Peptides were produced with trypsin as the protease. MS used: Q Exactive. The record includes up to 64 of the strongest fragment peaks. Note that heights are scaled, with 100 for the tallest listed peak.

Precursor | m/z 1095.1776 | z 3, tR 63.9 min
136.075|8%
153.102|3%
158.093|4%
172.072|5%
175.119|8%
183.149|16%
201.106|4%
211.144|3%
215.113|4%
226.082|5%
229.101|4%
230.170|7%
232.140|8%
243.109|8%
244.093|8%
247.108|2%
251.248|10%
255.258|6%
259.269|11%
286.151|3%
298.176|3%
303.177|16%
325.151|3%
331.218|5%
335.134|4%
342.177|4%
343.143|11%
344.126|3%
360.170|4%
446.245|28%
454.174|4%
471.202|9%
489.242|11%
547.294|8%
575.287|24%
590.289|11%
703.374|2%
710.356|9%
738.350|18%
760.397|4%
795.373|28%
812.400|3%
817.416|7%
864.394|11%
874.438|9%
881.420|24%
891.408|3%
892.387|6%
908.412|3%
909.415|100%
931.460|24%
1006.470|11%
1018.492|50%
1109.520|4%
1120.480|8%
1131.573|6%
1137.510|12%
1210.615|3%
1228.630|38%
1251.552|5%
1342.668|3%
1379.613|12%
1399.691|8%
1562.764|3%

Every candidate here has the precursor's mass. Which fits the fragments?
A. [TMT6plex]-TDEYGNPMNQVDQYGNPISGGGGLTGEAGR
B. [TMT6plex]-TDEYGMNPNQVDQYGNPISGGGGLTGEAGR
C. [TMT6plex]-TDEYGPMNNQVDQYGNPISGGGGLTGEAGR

Which one? A, [TMT6plex]-TDEYGNPMNQVDQYGNPISGGGGLTGEAGR. b and y ions that find a matching peak: 26 for A, 24 for B and 24 for C.

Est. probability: 0.99
Peak identities:
175.119: y1
232.140: y2
303.177: y3
489.242: y5
590.289: y6
703.374: y7
760.397: y8
817.416: y9
874.438: y10
931.460: y11
1018.492: y12
1131.573: y13
1228.630: y14
1342.668: y15
1399.691: y16
1562.764: y17
331.218: b1
446.245: b2
575.287: b3
738.350: b4
795.373: b5
909.415: b6
1006.470: b7
1137.510: b8
1251.552: b9
1379.613: b10
158.093: y1-17
215.113: y2-17
286.151: y3-17
1210.615: y14-18
891.408: b6-18
892.387: b6-17
1120.480: b8-17
547.294: a3
710.356: a4
881.420: a6
1109.520: a8
172.072: int(GN)
183.149: int(PI-28)
201.106: int(PM-28)
211.144: int(PI)
229.101: int(PM)
243.109: int(NQ)
244.093: int(DQ)
298.176: int(PIS)
335.134: int(YGN)
342.177: int(NQV)
343.143: int(NPM)
471.202: int(PMNQ)
136.075: immonium Y
230.170: intact tag